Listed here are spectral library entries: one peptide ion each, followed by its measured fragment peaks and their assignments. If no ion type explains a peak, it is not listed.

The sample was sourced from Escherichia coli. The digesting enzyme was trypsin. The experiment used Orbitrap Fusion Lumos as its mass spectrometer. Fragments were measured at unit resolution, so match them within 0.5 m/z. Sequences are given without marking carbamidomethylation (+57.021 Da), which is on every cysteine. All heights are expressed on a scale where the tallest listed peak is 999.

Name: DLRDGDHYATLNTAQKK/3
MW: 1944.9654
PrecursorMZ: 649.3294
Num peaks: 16
257.1 168 y2-H2O
275.2 173 y2
385.2 165 b3
386.2 170 y3-NH3
405.3 999 b7^2
486.8 212 b8^2
522.2 300 b9^2
557.2 194 b5
563.8 407 b10-H2O^2
575.3 183 y5
672.3 953 b6
673.2 322 b6 13C
689.4 196 y6
809.3 596 b7
810.3 205 b7 13C
974.5 315 y9
Confidence: 0.99

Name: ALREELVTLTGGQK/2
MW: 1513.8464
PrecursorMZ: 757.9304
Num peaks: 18
129.1 999 y1-H2O
147.1 455 y1
157.0 453 a2
185.1 535 b2
258.2 378 y2-NH3
314.2 205 y3-H2O
324.2 207 b3-NH3
332.1 252 y3
341.2 242 b3
372.2 363 y4-NH3
389.1 485 y4
490.2 212 y5
582.3 227 b5-NH3
599.3 349 b5
712.4 515 b6
811.4 259 b7
884.4 270 a8
912.5 354 b8
Confidence: 0.99